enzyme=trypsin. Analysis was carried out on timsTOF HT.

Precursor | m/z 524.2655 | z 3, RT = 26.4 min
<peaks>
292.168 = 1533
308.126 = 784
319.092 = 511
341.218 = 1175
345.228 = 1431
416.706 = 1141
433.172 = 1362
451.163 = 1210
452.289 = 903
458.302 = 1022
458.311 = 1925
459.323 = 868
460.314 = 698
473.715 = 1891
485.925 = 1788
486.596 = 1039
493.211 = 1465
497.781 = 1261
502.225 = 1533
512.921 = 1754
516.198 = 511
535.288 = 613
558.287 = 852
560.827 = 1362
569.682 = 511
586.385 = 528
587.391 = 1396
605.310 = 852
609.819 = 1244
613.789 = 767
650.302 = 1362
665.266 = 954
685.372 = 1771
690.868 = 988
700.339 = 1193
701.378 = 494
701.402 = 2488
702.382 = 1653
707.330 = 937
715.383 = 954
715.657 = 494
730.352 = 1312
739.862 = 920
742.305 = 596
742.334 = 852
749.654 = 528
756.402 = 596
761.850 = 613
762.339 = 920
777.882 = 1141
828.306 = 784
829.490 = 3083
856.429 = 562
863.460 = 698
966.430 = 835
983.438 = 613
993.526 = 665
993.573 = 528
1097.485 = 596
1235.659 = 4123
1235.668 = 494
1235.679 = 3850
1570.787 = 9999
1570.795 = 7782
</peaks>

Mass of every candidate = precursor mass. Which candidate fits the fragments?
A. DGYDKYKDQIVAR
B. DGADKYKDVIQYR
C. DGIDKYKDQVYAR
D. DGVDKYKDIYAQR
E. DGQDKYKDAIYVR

Answer: A

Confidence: 0.99
Peak identities: prec 1570.787; y10 1235.679; y7 829.490; y6 701.402; y4 458.311; y12(3+) 485.925; b8(2+) 493.211; y3 345.228; y9(2+) 560.827; y10-NH3(2+) 609.819; internal QIV 341.218; y11-H2O(2+) 690.868; a3 308.126; b10(2+) 613.789; internal DKYK 535.288; b6 742.305